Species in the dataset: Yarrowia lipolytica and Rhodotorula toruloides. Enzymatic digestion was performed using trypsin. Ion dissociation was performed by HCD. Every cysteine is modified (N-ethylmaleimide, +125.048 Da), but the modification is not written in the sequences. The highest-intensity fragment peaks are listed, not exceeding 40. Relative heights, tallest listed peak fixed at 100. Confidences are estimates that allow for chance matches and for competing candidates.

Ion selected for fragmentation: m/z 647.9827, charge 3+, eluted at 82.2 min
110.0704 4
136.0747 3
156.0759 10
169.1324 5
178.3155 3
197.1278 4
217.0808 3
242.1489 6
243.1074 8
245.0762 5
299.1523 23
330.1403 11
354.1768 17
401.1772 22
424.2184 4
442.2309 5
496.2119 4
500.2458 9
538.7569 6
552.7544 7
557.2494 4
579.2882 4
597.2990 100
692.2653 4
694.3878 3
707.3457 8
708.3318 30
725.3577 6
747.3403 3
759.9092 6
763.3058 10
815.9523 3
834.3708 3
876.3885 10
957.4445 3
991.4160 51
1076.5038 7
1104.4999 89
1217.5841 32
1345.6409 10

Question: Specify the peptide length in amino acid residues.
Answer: The peptide is 17 residues long.

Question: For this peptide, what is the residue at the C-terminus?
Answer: Histidine, written H.

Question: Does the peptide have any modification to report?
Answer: No modifications to list.

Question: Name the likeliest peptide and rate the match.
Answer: DEYFHALDLIQPVASSH [99%]

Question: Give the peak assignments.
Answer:
- y6, 597.2990
- b9, 1104.4999
- b8, 991.4160
- b10, 1217.5841
- y7-17, 708.3318
- y6^2+, 299.1523
- y4, 401.1772
- y7-18^2+, 354.1768
- y3, 330.1403
- y1, 156.0759
- b7, 876.3885
- b6, 763.3058
- b11, 1345.6409
- y5, 500.2458
- y2, 243.1074
- y7-18, 707.3457
- b9^2+, 552.7544
- a9, 1076.5038
- internal-IQ, 242.1489
- y7, 725.3577
- internal-PV-28, 169.1324
- internal-PVASS, 442.2309
- b2, 245.0762
- b8^2+, 496.2119
- y6-18, 579.2882
- imm(H), 110.0704
- internal-PV, 197.1278
- b5, 692.2653
- imm(Y), 136.0747
- a2, 217.0808

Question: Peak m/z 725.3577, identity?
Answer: The peak at m/z 725.3577 is assigned to y7, which represents the last 7 residues (QPVASSH), charge 1+.

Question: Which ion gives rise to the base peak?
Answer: The peak at m/z 597.2990 is y6: the last 6 residues (PVASSH), charge 1+.

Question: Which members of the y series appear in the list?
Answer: y1, y2, y3, y4, y5, y6 and y7.